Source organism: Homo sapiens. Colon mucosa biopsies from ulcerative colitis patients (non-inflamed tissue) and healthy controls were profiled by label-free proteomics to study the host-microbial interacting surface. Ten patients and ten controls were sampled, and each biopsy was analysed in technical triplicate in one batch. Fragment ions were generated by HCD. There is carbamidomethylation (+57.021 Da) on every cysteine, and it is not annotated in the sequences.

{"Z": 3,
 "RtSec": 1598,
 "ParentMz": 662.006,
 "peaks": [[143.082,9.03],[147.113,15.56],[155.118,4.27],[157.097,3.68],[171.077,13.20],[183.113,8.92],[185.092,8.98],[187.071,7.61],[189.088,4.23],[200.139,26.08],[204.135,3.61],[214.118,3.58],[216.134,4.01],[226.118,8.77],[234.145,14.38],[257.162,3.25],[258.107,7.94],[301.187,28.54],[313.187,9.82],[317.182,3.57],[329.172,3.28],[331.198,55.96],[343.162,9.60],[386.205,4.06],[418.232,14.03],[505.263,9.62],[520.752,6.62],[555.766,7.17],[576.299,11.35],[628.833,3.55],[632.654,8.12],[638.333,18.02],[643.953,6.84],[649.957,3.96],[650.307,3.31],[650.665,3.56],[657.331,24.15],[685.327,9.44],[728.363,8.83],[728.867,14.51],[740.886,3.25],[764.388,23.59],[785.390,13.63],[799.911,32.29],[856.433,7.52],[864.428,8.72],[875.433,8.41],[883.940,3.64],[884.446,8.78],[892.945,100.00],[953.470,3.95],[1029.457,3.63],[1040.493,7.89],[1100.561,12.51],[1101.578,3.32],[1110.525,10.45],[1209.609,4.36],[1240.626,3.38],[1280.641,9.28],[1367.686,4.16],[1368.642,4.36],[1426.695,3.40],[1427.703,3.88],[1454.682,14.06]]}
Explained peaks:
- y1, 147.113
- y2, 234.145
- y3, 331.198
- y4, 418.232
- y5, 505.263
- y6, 576.299
- y12, 1100.561
- y13²⁺, 628.833
- y15²⁺, 728.867
- y16²⁺, 764.388
- y17²⁺, 799.911
- y18²⁺, 864.428
- y19²⁺, 892.945
- y20³⁺, 638.333
- b2, 200.139
- b3, 257.162
- b4, 386.205
- b8, 728.363
- b9, 884.446
- y2-H2O, 216.134
- y3-H2O, 313.187
- y3-H2O²⁺, 157.097
- y14-H2O, 1367.686
- y19-H2O²⁺, 883.940
- b2-NH3, 183.113
- b4-NH3²⁺, 185.092
- internal AA, 143.082
- internal GE, 187.071
- internal AAA, 214.118
- internal GEA, 258.107
- internal EAAA, 343.162
Sequence: AKGEAAAERPGEAAVASSPSK
Match confidence: secure, 99%
Alternative assignments: none found
Elemental formula: C82H138N26O31
From protein: Myristoylated alanine-rich C-kinase substrate (MARCKS, P29966)
Residues: 10-30
Taxon: Homo sapiens
Order not shown by the fragments: A7-E8, P10-V15